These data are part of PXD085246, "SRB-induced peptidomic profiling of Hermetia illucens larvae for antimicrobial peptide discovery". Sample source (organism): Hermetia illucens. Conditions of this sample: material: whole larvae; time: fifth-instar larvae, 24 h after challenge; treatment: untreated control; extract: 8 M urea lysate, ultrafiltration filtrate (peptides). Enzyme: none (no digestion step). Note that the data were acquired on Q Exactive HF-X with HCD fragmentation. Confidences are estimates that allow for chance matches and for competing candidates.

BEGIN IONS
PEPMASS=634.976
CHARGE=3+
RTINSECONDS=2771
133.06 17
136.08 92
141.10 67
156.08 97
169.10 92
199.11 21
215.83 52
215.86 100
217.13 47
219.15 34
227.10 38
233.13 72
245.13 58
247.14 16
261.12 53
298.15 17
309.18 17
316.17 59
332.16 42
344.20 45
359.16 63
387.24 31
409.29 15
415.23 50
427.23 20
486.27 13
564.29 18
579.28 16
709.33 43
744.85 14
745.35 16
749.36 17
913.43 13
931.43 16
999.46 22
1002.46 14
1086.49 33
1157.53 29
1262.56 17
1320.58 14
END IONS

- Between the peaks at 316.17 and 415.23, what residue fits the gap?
  With a residue mass of 99.07, valine (V) matches the gap of 99.06.

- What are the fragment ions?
  136.08 → imm(Y)
141.10 → a2
156.08 → y1
169.10 → b2
217.13 → internal-PF-CO
219.15 → internal-FV-CO
233.13 → internal-PY-CO
245.13 → internal-PF
247.14 → internal-FV
261.12 → internal-PY
298.15 → b3-H2O
316.17 → b3
332.16 → internal-APY
344.20 → internal-PFV
387.24 → a4
415.23 → b4
427.23 → y4
486.27 → b5
564.29 → y5
579.28 → y11^2+
709.33 → y13^2+
744.85 → y14^2+
745.35 → y14^2+ iso1
749.36 → y7
999.46 → y9
1086.49 → y10
1157.53 → y11
1320.58 → y12

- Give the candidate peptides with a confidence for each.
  {"APFVAPYASSYNAHSIAH": 0.99}

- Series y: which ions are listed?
  y1, y4, y5, y7, y9, y10, y11, y12, y13 and y14.

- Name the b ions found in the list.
  b2, b3, b4 and b5.